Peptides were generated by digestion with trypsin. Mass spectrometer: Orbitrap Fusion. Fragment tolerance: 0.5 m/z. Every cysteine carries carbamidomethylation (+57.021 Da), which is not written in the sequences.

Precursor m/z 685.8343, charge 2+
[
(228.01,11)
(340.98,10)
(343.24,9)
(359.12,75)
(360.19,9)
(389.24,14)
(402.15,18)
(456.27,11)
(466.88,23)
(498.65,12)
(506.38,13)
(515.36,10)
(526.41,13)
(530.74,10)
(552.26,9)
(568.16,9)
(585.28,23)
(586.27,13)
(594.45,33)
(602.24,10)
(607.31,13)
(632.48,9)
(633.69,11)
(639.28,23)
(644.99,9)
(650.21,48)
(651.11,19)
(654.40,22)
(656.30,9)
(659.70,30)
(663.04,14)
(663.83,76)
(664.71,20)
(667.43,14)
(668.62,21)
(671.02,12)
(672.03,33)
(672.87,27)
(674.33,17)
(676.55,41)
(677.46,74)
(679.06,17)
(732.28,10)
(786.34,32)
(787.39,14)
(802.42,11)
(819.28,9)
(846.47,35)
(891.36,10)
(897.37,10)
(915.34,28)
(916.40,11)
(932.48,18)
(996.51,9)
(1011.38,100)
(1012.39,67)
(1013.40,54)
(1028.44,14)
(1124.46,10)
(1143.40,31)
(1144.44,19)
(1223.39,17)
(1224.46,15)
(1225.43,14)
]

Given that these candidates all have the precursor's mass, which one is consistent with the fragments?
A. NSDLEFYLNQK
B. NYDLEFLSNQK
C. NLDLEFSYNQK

C
The matched b and y ions number 3 for A, 3 for B and 14 for C.

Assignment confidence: 99%
Peak identities: b2 (228.01), b3 (343.24), y3 (389.24), b4 (456.27), y4 (552.26), b5-NH3 (568.16), b5 (585.28), y5 (639.28), prec-H2O^2 (676.55), b6 (732.28), y6 (786.34), y6 13C (787.39), b7-NH3 (802.42), b7 (819.28), y7-H2O (897.37), y7 (915.34), y7 13C (916.40), y8 (1028.44), y9 (1143.40), y9 13C (1144.44)